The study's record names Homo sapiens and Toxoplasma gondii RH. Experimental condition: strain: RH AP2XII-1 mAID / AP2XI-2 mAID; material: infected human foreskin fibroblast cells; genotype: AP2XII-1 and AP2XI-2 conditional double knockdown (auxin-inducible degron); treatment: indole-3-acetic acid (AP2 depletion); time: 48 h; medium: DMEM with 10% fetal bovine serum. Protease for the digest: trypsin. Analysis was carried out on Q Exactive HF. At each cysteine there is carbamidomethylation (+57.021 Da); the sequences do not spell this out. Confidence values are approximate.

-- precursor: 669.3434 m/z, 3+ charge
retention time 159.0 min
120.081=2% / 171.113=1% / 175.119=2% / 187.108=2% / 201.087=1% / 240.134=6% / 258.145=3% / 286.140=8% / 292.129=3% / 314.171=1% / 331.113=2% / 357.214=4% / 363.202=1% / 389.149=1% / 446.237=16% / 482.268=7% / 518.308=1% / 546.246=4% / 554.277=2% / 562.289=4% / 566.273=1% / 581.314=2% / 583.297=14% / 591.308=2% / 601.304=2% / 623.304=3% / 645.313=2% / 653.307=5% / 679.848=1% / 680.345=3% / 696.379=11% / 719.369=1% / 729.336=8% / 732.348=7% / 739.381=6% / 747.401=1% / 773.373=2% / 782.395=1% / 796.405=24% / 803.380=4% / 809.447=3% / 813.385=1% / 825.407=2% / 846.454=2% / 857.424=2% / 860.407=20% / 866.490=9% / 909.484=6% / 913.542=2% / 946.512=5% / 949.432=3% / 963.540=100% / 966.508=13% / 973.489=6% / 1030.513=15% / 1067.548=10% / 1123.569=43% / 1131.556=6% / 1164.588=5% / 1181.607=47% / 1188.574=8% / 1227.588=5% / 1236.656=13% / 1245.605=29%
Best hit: GSIVSGFIGGTGLGASVSHM[+15.9949]R
Probability correct: 0.99
Alternative assignments: none in contention
PTMs: oxidation on M20; Chemical formula: C85H140N26O28S; Monoisotopic mass: 2005.0051 Da; Precursor error: +1.6 ppm; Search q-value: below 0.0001; Precursor neutral mass: 2005.008 Da; Order taken from the database: G1-I3, S5-F7, S18-M20
Assignments: 175.119 y1 +R; 546.246 y4 +SHM[+15.9949]; 645.313 y5 +V; 732.348 y6 +S; 803.380 y7 +A; 860.407 y8 +G; 973.489 y9 +L; 1030.513 y10 +G; 1131.556 y11 +T; 1188.574 y12 +G; 1245.605 y13 +G; 623.304 y13²⁺; 679.848 y14²⁺ +I; 825.407 y17²⁺ +SGF; 258.145 b3 +GSI; 357.214 b4 +V; 581.314 y5-CH4SO; 739.381 y7-CH4SO; 796.405 y8-CH4SO; 966.508 y10-CH4SO; 1181.607 y13-CH4SO; 1227.588 y13-H2O; 591.308 y13-CH4SO²⁺; 773.373 y16-NH3²⁺; 240.134 b3-H2O; 292.129 internal-SGF; 120.081 imm. F
Another precursor seems to contribute: LGDVGMAELCPGLLHPSSR, 3+, precursor 670.34. Ions: 171.113 b2; 286.140 b3; 446.237 y4; 583.297 y5; 696.379 y6; 866.490 y8; 963.540 y9; 1123.569 y10; 1236.656 y11